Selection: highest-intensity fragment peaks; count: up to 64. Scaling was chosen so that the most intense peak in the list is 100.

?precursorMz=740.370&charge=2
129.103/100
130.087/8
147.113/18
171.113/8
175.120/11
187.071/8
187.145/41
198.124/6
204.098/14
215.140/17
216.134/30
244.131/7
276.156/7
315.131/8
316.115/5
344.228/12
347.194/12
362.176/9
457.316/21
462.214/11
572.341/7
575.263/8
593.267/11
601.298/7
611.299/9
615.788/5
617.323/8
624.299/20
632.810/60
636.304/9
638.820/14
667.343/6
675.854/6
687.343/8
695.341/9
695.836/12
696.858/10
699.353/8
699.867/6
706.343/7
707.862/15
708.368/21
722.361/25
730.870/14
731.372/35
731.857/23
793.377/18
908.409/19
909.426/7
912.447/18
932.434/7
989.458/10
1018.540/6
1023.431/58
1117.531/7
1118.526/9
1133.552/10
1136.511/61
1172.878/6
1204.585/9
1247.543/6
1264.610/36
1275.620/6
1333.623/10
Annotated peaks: y1 +K (147.113); y2 +E (276.156); y3 +A (347.194); y4 +D (462.214); y5 +M (593.267); y6 +I (706.343); y7 +S (793.377); y8 +D (908.409); y9 +D (1023.431); y10 +I (1136.511); y11 +K (1264.610); y11^2+ (632.810); y12^2+ +K (696.858); b2 +SK (216.134); b3 +K (344.228); b4 +I (457.316); b5 +D (572.341); b9 (1018.540); b10 +D (1133.552); b11 +A (1204.585); b12 +E (1333.623); y1-H2O (129.103); y1-NH3 (130.087); y11-NH3^2+ (624.299); b2-H2O (198.124); p-H2O^2+ (731.372); p-NH3^2+ (731.857); internal DA (187.071); internal DAE (316.115)
Hits:
#1 SKKIDDSIMDAEK	highly likely
Molecular formula: C61H106N16O24S
Intensity explained: 63%
Source protein: Basic helix-loop-helix dimerization domain bHLH (MMP1346, Q6LXK4)
Organism: Methanococcus maripaludis
Stretches of unproven order: none

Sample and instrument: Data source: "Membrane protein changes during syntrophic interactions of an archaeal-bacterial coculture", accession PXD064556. Organisms in this study: Nitratidesulfovibrio vulgaris str. Hildenborough and Methanococcus maripaludis S2. Proteins were cut into peptides with trypsin. Measured on Orbitrap Exploris 480 (HCD).